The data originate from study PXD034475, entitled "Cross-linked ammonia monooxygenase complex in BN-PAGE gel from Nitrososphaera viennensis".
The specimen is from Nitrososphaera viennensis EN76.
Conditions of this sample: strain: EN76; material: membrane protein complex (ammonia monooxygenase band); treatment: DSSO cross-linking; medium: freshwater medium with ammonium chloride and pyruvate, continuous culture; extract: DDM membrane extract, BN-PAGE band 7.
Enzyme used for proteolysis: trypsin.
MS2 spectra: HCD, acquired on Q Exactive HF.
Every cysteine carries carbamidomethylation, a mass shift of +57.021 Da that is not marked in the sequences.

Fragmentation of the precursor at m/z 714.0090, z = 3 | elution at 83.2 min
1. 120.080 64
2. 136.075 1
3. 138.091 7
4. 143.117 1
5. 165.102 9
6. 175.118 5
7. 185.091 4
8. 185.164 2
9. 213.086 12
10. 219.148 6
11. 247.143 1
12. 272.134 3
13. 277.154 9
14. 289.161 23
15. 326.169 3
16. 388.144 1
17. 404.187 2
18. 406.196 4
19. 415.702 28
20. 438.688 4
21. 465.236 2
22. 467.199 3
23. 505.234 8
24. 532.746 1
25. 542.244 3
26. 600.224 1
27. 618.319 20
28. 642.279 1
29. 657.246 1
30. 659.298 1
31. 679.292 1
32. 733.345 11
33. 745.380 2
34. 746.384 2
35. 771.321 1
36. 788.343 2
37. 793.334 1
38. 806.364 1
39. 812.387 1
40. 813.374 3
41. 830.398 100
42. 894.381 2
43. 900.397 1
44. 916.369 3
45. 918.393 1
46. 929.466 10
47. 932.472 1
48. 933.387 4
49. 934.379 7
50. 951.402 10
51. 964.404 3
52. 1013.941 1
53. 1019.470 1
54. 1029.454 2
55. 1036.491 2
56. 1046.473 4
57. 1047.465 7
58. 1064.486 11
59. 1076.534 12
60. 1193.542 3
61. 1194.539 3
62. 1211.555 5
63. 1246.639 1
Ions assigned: -
Likeliest peptide: no confident match
Observed mass: 2139.005 Da